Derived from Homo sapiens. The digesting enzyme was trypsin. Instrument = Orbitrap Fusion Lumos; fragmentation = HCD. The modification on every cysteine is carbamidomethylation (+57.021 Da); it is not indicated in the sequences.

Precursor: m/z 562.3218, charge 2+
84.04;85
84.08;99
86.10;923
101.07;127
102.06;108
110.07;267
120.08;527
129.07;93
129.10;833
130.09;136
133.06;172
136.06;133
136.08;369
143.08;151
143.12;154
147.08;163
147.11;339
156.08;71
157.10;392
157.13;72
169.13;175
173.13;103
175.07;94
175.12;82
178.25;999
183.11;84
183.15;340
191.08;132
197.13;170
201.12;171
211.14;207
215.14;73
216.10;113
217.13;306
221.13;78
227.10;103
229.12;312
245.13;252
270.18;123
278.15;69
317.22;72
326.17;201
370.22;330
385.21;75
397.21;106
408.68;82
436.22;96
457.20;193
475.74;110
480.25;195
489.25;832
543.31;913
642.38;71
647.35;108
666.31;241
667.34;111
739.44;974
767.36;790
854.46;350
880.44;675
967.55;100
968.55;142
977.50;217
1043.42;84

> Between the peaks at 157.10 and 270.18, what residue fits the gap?
A gap of 113.08 fits leucine or isoleucine (L/I), residue mass 113.08.

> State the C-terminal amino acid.
Lysine, i.e. K.

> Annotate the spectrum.
ion	m/z
E-H2O immonium	84.04
K-NH3 immonium	84.08
L/I immonium	86.10
E immonium	102.06
a2	129.10
y1-NH3	130.09
y1	147.11
b2	157.10
y2-NH3	201.12
b3	270.18
y3	317.22
internal-IDP	326.17
y7 2+	370.22
b4	385.21
internal-PEVA	397.21
y5	543.31
y6	642.38
y7	739.44
y8	854.46
y9	967.55

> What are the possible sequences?
GVIDPVPEVAK (confident, 99%)

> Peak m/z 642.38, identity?
What appears at m/z 642.38 is y6, namely the last 6 residues (VPEVAK), charge 1+.

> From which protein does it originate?
Sphingosine-1-phosphate lyase 1 (SGPL1, O95470), residues 293 to 303.

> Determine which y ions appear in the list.
y1, y3, y5, y6, y7, y8 and y9.

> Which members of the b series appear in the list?
b2, b3 and b4.